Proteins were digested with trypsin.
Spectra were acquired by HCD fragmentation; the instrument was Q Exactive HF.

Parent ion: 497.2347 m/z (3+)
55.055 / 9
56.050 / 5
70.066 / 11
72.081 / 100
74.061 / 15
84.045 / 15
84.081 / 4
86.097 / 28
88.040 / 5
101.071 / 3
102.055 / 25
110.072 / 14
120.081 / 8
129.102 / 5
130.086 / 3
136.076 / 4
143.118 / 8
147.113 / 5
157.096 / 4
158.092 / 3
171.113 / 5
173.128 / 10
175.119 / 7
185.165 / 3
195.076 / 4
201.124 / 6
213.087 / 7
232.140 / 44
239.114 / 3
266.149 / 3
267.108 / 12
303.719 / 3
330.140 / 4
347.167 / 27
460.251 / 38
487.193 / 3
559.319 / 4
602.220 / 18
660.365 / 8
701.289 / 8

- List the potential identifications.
  HEGYDVETVLN(+0.98)GR (prob. 99%)

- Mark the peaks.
    72.08 imm V
  74.06 imm T
  84.05 imm E-H2O
  86.10 imm L/I
  88.04 imm D
  102.06 imm E
  110.07 imm H
  136.08 imm Y
  158.09 y1-NH3
  173.13 int(TV-CO)
  175.12 y1
  201.12 int(TV)
  232.14 y2
  239.11 a2
  267.11 b2
  330.14 y3-NH3
  347.17 y3
  460.25 y4
  487.19 b4
  559.32 y5
  602.22 b5
  660.37 y6
  701.29 b6